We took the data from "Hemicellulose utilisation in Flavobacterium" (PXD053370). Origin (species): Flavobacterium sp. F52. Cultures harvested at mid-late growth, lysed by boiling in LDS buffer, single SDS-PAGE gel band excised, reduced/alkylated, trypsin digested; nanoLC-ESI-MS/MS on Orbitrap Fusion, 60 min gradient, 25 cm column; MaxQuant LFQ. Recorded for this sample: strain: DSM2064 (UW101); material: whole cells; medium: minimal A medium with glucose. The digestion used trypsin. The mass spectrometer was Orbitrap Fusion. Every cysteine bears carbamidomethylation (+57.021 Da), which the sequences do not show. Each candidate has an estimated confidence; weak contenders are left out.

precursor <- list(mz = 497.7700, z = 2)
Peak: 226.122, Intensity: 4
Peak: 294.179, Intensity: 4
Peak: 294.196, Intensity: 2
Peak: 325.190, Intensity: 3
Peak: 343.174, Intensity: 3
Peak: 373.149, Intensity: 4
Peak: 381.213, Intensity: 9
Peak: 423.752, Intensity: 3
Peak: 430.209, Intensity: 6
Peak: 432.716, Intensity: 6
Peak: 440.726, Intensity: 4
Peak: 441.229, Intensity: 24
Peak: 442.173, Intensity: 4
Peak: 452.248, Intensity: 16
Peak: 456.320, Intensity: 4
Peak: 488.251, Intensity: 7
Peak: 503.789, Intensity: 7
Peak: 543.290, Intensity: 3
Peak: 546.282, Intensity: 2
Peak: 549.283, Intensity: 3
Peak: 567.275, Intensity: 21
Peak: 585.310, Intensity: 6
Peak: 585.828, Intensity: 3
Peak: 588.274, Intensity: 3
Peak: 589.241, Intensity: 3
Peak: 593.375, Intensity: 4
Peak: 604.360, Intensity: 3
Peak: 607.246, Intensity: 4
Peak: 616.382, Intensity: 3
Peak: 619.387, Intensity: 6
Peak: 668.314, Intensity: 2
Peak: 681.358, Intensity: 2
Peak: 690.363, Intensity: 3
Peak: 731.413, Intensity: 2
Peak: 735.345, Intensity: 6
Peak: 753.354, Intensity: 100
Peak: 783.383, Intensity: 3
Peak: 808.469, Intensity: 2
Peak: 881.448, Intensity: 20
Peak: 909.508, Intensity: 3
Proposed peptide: IKWDASFK (prob. 0.99)
Modifications: none
Chemical formula: C48H71N11O12
Monoisotopic mass: 993.5284 Da
Precursor error: -2.9 ppm
Backbone bonds with an ion: 6 of 7
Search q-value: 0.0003
Neutral mass: 993.525 Da
Matched peaks: y2 (294.179), internal WDA (373.149), y3 (381.213), internal KWD (430.209), y7-NH3++ (432.716), y7++ (441.229), y4 (452.248), b4 (543.290), y5 (567.275), y6-H2O (735.345), y6 (753.354), y7 (881.448)